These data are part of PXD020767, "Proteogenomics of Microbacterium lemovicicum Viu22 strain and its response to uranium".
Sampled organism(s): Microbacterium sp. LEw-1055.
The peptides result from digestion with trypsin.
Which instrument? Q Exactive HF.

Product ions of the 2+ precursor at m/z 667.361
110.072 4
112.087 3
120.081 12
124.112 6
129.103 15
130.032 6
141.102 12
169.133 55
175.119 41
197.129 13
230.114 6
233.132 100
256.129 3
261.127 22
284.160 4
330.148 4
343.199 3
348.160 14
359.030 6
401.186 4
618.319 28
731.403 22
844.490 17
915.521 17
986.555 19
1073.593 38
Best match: M(ox)ISAALLGALSDR (high)
Modifications: oxidation on M1
Molecular formula: C56H100N16O19S
Intensity explained: 75%
Neutral mass: 1332.707 Da
Order not fixed by the main ion series: M1-I2, G8-D12
Fragment matches: 175.119 is y1, 618.319 is y6, 731.403 is y7, 844.490 is y8, 915.521 is y9, 986.555 is y10, 1073.593 is y11, 261.127 is b2, 348.160 is b3, 197.129 is b2-CH4SO, 284.160 is b3-CH4SO, 330.148 is b3-H2O, 401.186 is b4-H2O, 233.132 is a2, 230.114 is internal SAA, 343.199 is internal ISAA, 112.087 is immonium R-NH3